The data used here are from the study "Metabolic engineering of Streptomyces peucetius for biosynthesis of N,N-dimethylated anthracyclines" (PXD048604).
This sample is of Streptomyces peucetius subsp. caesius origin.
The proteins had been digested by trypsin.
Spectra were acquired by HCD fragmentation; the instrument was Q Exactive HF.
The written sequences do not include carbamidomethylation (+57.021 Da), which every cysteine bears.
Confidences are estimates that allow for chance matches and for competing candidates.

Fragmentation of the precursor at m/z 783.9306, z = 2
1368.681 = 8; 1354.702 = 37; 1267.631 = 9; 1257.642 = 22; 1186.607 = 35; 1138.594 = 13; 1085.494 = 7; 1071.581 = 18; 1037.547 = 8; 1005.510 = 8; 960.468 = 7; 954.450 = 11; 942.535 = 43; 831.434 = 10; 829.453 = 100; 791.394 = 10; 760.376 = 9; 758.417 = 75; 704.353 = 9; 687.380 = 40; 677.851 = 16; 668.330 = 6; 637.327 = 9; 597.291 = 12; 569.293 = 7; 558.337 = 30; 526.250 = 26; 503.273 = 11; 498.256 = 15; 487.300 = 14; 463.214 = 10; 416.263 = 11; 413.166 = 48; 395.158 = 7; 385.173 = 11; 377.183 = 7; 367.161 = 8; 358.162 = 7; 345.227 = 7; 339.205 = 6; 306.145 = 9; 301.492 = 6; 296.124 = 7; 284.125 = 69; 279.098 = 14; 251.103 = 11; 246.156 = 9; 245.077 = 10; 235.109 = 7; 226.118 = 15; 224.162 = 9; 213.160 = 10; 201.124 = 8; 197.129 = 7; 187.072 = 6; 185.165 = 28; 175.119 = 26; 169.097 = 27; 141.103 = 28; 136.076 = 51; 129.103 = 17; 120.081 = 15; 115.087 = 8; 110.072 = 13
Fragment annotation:
175.119,y1
246.156,y2
345.227,y3
416.263,y4
487.300,y5
558.337,y6
687.380,y7
758.417,y8
829.453,y9
942.535,y10
1071.581,y11
1186.607,y12
1257.642,y13
1354.702,y14
677.851,y14 2+
213.160,b2
185.165,a2
141.103,int(PA-CO)
169.097,int(PA)
187.072,int(AD)
197.129,int(VP)
245.077,int(DE)
284.125,int(PAD)
358.162,int(DEL)
413.166,int(PADE)
526.250,int(PADEL)
597.291,int(PADELA)
Best candidate: LVPADELAAEAAAVAR (99%)
Elemental formula: C68H115N19O23
Monoisotopic mass: 1565.8413 Da
Error: +3.4 ppm
Explained intensity: 66%
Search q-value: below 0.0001
Observed mass: 1565.847 Da
Order not shown by the fragments: L1-V2